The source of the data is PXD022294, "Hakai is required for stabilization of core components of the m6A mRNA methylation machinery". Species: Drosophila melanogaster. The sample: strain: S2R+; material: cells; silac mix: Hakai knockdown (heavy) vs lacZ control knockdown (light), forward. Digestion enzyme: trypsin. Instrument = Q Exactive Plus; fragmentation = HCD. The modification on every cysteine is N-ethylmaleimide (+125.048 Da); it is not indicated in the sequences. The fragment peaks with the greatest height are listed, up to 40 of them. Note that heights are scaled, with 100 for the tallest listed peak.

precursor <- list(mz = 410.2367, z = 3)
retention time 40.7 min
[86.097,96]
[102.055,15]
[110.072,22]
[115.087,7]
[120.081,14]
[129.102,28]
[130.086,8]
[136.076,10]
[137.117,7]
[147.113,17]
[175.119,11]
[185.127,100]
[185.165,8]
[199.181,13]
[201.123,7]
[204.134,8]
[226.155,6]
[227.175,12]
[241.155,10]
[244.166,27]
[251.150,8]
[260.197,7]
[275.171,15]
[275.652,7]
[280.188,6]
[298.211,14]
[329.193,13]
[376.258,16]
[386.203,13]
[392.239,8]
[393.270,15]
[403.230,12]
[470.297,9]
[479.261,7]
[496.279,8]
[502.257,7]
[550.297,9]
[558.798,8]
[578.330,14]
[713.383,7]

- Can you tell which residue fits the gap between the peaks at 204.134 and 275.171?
  The spacing of 71.037 matches alanine (A), whose residue mass is 71.037.

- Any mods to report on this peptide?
  Modified: yes (deamidation on Q3).

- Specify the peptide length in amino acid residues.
  11 residues long.

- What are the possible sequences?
  KVQ(+0.98)LENIQAGK (prob. 90%)

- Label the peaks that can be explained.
  86.10 imm L/I; 102.06 imm E; 129.10 y1-H2O; 130.09 y1-NH3; 147.11 y1; 204.13 y2; 275.17 y3; 386.20 y4-NH3; 403.23 y4; 470.30 b4; 713.38 b6

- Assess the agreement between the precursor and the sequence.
  The calculated value is m/z 410.2347, and the resulting error is +4.9 ppm.

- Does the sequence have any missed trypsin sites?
  The sequence shows 1: after K1.